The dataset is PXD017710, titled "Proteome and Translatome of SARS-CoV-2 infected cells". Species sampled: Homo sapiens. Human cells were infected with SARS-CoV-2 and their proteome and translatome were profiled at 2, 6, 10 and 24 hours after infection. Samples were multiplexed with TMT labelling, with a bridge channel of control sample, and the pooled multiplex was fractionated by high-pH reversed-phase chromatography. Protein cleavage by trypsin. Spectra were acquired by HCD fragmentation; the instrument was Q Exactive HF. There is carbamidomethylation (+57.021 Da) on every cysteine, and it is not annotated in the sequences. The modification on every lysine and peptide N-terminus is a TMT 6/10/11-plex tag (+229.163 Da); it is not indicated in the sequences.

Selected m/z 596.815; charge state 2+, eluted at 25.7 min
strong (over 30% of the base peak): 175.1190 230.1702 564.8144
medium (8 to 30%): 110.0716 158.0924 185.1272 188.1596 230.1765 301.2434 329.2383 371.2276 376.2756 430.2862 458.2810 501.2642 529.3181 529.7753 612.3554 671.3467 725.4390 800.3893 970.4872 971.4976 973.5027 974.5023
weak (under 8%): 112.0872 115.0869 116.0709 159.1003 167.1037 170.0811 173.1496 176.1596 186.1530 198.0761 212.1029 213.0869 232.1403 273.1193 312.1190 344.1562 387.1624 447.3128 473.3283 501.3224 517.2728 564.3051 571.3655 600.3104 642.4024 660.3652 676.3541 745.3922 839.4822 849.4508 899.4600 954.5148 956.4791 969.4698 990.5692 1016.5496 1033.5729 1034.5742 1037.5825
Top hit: VEAM[Oxidation]LNDR
Confidence in the match: 0.98
PTMs: oxidation on M4
Neutral mass: 1191.615 Da
Stretches of unproven order: L5-D7
Assignments: 175.12 (y1), 517.27 (y4), 329.24 (b1), 458.28 (b2), 529.32 (b3), 676.35 (b4), 158.09 (y1-NH3), 273.12 (y2-NH3), 387.16 (y3-NH3), 600.31 (y5-CH4SO), 671.35 (y6-CH4SO), 800.39 (y7-CH4SO), 612.36 (b4-CH4SO), 725.44 (b5-CH4SO), 839.48 (b6-CH4SO), 954.51 (b7-CH4SO), 301.24 (a1), 430.29 (a2), 501.32 (a3), 564.81 (parent-CH4SO^2), 112.09 (Imm-R-NH3), 230.17 (cleaved tag)